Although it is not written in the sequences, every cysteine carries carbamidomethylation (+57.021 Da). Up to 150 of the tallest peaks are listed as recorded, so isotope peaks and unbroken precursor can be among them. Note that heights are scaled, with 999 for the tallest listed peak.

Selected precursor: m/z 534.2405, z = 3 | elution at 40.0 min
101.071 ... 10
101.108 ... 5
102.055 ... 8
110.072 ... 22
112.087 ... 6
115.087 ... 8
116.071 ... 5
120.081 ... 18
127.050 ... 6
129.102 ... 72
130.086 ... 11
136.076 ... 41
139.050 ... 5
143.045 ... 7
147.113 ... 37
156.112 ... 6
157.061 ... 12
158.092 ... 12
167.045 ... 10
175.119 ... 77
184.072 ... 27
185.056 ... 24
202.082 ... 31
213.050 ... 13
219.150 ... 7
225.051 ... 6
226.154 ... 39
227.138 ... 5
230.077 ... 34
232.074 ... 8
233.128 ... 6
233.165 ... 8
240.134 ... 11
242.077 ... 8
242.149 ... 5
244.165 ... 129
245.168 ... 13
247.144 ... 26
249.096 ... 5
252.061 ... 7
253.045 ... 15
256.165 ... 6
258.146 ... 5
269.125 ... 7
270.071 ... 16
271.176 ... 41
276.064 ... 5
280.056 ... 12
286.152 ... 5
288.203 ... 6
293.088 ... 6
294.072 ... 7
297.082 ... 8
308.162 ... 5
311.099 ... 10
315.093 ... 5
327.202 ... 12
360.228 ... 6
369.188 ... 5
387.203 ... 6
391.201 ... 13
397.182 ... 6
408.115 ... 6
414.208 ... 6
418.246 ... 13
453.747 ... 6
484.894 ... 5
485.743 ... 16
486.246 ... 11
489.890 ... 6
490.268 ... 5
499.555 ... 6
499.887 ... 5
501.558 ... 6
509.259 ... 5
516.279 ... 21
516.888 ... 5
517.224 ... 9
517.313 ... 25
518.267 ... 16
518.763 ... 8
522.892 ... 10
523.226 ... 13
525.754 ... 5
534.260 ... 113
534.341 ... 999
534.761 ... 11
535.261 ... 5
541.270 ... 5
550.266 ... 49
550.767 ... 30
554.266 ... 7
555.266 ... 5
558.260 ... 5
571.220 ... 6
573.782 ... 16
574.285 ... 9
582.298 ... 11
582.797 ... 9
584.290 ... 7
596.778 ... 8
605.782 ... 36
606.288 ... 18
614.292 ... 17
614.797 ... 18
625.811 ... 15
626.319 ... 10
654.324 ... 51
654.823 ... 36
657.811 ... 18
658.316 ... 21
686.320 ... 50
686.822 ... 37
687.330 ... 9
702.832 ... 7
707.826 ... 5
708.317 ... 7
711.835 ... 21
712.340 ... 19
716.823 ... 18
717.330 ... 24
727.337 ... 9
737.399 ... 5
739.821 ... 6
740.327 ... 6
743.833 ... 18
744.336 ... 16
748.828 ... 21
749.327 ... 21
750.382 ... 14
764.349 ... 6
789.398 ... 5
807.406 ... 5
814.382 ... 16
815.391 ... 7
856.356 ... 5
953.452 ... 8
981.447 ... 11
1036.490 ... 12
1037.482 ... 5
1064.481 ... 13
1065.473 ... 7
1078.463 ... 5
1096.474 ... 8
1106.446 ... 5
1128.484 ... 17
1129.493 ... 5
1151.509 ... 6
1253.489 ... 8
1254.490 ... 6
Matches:
1. NDGSQERPYYM[Oxidation]PK, very strong
Modifications: oxidation on M11
Formula: C68H101N19O24S
Monoisotopic mass: 1599.6988 Da
Error: +0.6 ppm
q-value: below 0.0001
From protein: Choline transporter-like protein 4 (Slc44a4, Q91VA1)
Organism: Mus musculus
Labelled peaks: Imm-Q = 101.071; Imm-K = 101.108; Imm-E = 102.055; Imm-R-NH3 = 112.087; y1-H2O = 129.102; y1-NH3 = 130.086; Imm-Y = 136.076; y1 = 147.113; a2 = 202.082; b2-NH3 = 213.050; y2-H2O = 226.154; y2-NH3 = 227.138; b2 = 230.077; y2 = 244.165; y2 iso1 = 245.168; y4-NH3++ = 269.125; b3-NH3 = 270.071; y3-CH4SO = 327.202; y3 = 391.201; int(QER) = 414.208; y7-CH4SO++ = 453.747; y7++ = 485.743; y7++ iso1 = 486.246; y4-CH4SO = 490.268; y8-CH4SO++ = 518.267; y8++ = 550.266; y8++ iso1 = 550.767; y4 = 554.266; int(PYYM[Oxidation]) = 571.220; y9-CH4SO++ = 582.298; y9-CH4SO++ iso1 = 582.797; y9-NH3++ = 605.782; y9-NH3++ iso1 = 606.288; y9++ = 614.292; y9++ iso1 = 614.797; y10-CH4SO++ = 625.811; y11-CH4SO++ = 654.324; y11-CH4SO++ iso1 = 654.823; y10++ = 657.811; y10++ iso1 = 658.316; y11++ = 686.320; y11++ iso1 = 686.822; y12-CH4SO++ = 711.835; y12-CH4SO++ iso1 = 712.340; y5 = 717.330; y12++ = 743.833; y12++ iso1 = 744.336; y6-CH4SO = 750.382; y6 = 814.382; y6 iso1 = 815.391; y7-NH3 = 953.452

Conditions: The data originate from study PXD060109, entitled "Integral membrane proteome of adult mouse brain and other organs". Sample: Mus musculus. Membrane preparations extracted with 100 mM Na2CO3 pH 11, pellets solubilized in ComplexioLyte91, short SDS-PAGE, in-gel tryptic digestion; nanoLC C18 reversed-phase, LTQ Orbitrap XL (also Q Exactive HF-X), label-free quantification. The proteins underwent trypsin digestion.